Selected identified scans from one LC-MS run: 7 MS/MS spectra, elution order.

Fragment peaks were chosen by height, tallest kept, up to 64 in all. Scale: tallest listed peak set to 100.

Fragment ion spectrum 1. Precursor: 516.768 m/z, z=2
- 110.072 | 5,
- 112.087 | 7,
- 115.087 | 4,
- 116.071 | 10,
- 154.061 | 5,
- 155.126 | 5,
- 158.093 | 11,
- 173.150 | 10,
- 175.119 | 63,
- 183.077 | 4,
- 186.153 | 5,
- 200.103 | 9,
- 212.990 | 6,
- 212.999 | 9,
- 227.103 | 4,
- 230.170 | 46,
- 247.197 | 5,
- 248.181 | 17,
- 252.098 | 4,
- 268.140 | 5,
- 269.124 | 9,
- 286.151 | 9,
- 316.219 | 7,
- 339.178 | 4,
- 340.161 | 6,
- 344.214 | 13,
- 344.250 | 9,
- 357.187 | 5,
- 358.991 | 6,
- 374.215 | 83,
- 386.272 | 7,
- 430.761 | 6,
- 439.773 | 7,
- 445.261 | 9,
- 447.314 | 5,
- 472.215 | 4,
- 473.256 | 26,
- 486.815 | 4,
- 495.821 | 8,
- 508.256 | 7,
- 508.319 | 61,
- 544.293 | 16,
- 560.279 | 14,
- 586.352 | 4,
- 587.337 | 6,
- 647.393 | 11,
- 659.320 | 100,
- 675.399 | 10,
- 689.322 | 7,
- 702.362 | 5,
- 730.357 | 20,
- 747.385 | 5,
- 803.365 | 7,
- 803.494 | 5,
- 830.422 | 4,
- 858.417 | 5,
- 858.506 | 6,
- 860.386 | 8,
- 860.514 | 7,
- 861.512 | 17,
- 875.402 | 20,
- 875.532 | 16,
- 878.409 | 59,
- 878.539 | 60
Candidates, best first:
1. [TMT6plex]-NEADAQR, very strong, 99%
Molecular formula: C38[13C]4H70N13[15N]O16; Calculated mass: 1031.5199 Da; Bonds covered: 6 of 6; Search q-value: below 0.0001; Protein match: Photosystem II extrinsic protein U (psbU, Q31M07)
Interpreted peaks:
175.119: y1 +R
374.215: y3 +AQ
560.279: y5 +AD
689.322: y6 +E
344.214: b1 +[TMT6plex]-N
473.256: b2 +E
544.293: b3 +A
659.320: b4 +D
730.357: b5 +A
858.417: b6 +Q
158.093: y1-NH3
286.151: y2-NH3
357.187: y3-NH3
472.215: y4-NH3
316.219: a1
445.261: a2
702.362: a5
830.422: a6
508.256: p-NH3^2
200.103: internal-AQ
112.087: Imm-R-NH3
230.170: intact tag

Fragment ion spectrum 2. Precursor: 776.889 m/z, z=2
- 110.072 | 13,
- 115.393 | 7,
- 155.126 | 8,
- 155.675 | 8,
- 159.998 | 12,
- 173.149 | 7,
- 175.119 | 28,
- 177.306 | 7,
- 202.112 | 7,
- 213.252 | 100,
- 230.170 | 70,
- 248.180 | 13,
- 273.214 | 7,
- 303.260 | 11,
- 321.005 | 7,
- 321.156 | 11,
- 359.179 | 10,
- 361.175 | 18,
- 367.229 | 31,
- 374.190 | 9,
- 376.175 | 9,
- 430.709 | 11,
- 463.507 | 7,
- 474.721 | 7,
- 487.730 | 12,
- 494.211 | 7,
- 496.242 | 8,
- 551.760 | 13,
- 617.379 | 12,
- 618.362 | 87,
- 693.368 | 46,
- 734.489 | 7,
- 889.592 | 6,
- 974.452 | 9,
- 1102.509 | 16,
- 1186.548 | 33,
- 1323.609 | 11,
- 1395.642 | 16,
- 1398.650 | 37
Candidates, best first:
1. [TMT6plex]-HYNTDNQIYR, very strong, 99%
Molecular formula: C65[13C]4H102N19[15N]O21; Calculated mass: 1551.7633 Da; Bonds covered: 5 of 9; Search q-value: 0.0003; Protein match: Iron deficiency-induced protein A (idiA, Q31L64)
Interpreted peaks:
175.119: y1 +R
693.368: y5
1186.548: y9
367.229: b1 +[TMT6plex]-H
430.709: b5^2
974.452: b6 +N
487.730: b6^2
1102.509: b7 +Q
551.760: b7^2
321.156: y2-NH3
110.072: Imm-H
230.170: intact tag

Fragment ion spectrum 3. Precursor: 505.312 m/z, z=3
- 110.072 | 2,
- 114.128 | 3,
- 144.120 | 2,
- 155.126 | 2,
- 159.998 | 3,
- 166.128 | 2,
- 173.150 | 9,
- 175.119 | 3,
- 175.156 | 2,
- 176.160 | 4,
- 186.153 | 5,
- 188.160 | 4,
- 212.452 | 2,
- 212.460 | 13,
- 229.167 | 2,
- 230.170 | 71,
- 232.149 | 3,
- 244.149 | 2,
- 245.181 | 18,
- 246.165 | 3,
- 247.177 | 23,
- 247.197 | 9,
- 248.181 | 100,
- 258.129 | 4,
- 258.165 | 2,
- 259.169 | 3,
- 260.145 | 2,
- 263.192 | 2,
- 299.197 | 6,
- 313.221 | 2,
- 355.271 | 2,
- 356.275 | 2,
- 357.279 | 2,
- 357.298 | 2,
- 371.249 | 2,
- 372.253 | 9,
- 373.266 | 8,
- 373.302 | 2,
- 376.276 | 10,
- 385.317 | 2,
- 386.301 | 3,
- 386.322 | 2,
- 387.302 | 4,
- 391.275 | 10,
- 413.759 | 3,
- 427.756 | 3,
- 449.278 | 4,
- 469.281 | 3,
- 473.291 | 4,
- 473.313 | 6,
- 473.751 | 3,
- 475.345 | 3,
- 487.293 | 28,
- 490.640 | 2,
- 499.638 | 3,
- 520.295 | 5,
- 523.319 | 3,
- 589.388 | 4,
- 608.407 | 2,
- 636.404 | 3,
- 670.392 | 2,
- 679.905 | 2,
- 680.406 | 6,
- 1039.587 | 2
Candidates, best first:
1. [TMT6plex]-RPGLSNANVK[TMT6plex], strong, 90%
Molecular formula: C60[13C]8H118N18[15N]2O18; Calculated mass: 1512.9142 Da; Bonds covered: 4 of 9; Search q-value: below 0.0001; Protein match: DUF1257 domain-containing protein (Synpcc7942_0418, Q31R69)
Interpreted peaks:
376.276: y1 +K[TMT6plex]
475.345: y2 +V
589.388: y3 +N
427.756: b6^2
1039.587: b8 +AN
520.295: b8^2
523.319: b3-NH3
636.404: b4-NH3
499.638: p-NH3^3
230.170: intact tag

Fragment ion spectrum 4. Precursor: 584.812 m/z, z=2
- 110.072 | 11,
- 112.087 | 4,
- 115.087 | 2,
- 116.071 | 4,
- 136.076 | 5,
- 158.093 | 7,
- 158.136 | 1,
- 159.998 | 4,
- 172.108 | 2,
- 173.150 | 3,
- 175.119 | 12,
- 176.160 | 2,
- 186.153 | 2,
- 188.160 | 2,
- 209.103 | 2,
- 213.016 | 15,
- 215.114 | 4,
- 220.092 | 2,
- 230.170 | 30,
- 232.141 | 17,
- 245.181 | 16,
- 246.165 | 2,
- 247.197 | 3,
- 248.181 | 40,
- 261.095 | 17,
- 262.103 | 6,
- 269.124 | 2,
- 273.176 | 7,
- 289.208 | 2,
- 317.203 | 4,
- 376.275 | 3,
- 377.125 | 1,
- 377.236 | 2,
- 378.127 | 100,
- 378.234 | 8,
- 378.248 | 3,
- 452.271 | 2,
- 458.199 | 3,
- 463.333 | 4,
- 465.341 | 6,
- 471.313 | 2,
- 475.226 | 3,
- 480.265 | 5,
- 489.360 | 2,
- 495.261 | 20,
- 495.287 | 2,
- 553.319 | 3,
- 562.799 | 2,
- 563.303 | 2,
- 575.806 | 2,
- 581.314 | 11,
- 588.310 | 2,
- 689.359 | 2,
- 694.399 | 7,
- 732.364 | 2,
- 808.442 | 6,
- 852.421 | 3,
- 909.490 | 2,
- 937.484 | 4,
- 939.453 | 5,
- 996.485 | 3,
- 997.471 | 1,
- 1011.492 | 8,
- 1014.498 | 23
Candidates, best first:
1. [TMT6plex]-SYTLNEGR, very strong, 99%
Molecular formula: C47[13C]4H82N13[15N]O17; Calculated mass: 1167.6087 Da; Bonds covered: 7 of 7; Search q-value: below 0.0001
Interpreted peaks:
175.119: y1 +R
232.141: y2 +G
475.226: y4 +NE
588.310: y5 +L
689.359: y6 +T
852.421: y7 +Y
317.203: b1 +[TMT6plex]-S
480.265: b2 +Y
581.314: b3 +T
694.399: b4 +L
808.442: b5 +N
937.484: b6 +E
158.093: y1-NH3
215.114: y2-NH3
458.199: y4-NH3
563.303: b3-H2O
289.208: a1
452.271: a2
553.319: a3
909.490: a6
575.806: p-H2O^2
112.087: Imm-R-NH3
136.076: Imm-Y
230.170: intact tag

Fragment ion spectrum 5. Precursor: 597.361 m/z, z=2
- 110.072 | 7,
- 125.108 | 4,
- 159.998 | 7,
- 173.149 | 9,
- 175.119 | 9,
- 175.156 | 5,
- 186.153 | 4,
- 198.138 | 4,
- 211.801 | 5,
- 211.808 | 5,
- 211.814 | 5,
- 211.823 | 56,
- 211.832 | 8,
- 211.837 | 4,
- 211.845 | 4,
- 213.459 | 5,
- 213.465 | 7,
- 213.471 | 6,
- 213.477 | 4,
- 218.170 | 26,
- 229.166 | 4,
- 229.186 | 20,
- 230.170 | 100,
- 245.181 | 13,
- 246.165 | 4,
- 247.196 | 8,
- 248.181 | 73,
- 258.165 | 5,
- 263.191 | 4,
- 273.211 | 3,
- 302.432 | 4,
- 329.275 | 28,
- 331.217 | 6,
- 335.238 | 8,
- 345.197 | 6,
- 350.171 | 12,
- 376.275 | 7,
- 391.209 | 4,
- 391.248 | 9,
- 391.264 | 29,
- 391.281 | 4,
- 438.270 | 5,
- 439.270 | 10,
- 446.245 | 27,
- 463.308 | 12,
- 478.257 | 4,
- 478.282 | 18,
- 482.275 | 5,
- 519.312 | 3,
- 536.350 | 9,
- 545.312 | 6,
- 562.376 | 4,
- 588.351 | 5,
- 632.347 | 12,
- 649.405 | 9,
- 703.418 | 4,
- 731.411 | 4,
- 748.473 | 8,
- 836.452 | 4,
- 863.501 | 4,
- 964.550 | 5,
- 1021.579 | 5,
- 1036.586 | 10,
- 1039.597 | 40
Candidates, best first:
1. [TMT6plex]-TDVSVSK[TMT6plex], strong, 90%
Molecular formula: C46[13C]8H94N10[15N]2O17; Calculated mass: 1192.7069 Da; Bonds covered: 6 of 6; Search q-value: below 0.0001
Interpreted peaks:
376.275: y1 +K[TMT6plex]
463.308: y2 +S
562.376: y3 +V
649.405: y4 +S
748.473: y5 +V
863.501: y6 +D
331.217: b1 +[TMT6plex]-T
446.245: b2 +D
545.312: b3 +V
632.347: b4 +S
731.411: b5 +V
703.418: a5
588.351: p-H2O^2
230.170: intact tag

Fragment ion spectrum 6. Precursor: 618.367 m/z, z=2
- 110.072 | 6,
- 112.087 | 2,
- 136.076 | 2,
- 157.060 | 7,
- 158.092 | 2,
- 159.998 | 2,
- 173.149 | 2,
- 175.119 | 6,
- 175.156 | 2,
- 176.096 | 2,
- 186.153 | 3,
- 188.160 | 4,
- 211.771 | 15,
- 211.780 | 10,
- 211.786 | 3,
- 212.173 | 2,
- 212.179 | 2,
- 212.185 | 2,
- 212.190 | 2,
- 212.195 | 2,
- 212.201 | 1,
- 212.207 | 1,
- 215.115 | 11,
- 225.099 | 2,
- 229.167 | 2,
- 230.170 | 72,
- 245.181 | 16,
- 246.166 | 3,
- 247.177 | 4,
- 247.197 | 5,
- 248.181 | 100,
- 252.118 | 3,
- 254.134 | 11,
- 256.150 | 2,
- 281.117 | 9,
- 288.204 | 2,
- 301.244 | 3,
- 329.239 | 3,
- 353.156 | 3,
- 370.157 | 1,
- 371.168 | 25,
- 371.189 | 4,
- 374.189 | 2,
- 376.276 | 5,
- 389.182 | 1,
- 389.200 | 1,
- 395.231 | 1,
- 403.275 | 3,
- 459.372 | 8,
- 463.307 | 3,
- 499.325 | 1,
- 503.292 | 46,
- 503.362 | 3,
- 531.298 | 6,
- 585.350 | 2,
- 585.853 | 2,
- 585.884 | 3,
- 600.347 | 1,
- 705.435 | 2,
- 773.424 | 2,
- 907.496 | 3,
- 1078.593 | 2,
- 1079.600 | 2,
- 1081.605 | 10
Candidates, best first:
1. [TMT6plex]-VSDLESK[TMT6plex], strong, 90%
Molecular formula: C48[13C]8H96N10[15N]2O18; Calculated mass: 1234.7175 Da; Bonds covered: 4 of 6; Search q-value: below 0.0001; Protein match: Phycobiliprotein ApcE (apcE, P28035)
Interpreted peaks:
376.276: y1 +K[TMT6plex]
463.307: y2 +S
705.435: y4 +LE
907.496: y6 +SD
329.239: b1 +[TMT6plex]-V
531.298: b3 +SD
773.424: b5 +LE
301.244: a1
230.170: intact tag

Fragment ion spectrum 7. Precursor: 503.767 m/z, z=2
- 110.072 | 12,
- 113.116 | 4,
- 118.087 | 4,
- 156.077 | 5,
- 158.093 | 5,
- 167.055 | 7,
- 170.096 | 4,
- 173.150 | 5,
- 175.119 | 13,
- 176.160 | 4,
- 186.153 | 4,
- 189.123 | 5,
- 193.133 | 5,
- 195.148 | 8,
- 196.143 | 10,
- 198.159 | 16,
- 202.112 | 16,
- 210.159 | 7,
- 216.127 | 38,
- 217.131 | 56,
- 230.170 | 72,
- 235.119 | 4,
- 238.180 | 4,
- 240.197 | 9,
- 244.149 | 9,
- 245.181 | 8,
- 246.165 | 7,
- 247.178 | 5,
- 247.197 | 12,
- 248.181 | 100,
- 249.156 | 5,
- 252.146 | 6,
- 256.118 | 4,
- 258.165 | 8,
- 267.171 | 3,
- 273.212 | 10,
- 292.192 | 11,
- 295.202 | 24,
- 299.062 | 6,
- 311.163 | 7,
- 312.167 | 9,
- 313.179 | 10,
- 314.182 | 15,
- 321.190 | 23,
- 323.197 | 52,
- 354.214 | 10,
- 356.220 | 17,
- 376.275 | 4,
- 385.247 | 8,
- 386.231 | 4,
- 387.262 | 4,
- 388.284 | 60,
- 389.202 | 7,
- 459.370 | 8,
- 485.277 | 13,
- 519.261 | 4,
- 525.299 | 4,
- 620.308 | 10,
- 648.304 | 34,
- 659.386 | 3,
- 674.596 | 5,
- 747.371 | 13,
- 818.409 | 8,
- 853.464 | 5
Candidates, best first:
1. [TMT6plex]-SDSEVAAV, strong, 90%
Molecular formula: C39[13C]4H72N9[15N]O17; Calculated mass: 1005.5181 Da; Bonds covered: 5 of 7; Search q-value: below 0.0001; Protein match: Sulfate adenylyltransferase (sat, Q31RJ2)
Interpreted peaks:
118.087: y1 +V
189.123: y2 +A
519.261: b3 +[TMT6plex]-SDS
648.304: b4 +E
747.371: b5 +V
818.409: b6 +A
620.308: a4
230.170: intact tag

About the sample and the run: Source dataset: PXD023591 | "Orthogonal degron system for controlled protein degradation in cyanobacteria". The sample was obtained from Synechococcus elongatus PCC 7942 = FACHB-805. The sample: strain: PCC 7942; method: TMT labelling, nanoLC-MS/MS Q Exactive HF-X, HCD DDA; mixed conditions: uninduced, 2 h induced, 4 h induced degron system (3 replicates each). The peptides result from digestion with trypsin.